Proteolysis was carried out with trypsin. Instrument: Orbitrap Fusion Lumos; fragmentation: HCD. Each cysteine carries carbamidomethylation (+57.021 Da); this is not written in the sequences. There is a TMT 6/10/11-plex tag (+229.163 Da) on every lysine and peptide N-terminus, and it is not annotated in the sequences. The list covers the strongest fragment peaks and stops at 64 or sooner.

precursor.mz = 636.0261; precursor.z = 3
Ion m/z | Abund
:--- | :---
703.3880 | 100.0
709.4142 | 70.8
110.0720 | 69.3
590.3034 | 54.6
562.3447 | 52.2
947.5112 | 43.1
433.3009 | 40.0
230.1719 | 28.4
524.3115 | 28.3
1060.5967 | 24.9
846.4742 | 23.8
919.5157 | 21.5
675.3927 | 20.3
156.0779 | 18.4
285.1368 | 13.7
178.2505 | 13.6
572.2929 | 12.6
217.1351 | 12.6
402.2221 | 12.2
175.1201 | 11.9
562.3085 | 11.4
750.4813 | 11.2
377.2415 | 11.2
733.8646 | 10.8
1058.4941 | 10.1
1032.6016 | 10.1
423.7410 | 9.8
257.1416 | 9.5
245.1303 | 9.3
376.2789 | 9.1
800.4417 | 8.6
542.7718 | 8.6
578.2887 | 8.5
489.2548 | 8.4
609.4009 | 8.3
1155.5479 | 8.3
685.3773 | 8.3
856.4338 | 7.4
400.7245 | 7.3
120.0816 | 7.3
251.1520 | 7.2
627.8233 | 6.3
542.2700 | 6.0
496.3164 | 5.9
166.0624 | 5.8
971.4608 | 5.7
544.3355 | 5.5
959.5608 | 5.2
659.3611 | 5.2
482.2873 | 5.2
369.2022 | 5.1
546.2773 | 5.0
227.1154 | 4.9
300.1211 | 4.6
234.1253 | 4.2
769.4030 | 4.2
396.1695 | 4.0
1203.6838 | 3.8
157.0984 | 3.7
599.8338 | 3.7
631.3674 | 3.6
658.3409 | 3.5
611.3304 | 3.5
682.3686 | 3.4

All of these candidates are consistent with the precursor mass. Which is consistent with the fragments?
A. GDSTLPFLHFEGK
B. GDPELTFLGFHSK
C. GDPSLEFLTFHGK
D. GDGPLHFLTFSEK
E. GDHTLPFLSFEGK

A (GDSTLPFLHFEGK).

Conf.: high
Ions assigned: y1 376.28, y2 433.30, y3 562.34, y4 709.41, y5 846.47, y5²⁺ 423.74, y6 959.56, y8 1203.68, b2 402.22, b3 489.25, b4 590.30, b5 703.39, b6 800.44, b7 947.51, b8 1060.60, y3-H2O 544.34, b4-H2O 572.29, b5-H2O 685.38, a4 562.31, a5 675.39, a7 919.52, a8 1032.60, PF-CO internal 217.14, PF internal 245.13, LH internal 251.15, HF-CO internal 257.14, HF internal 285.14, imm(H) 110.07, imm(F) 120.08, cleaved tag 230.17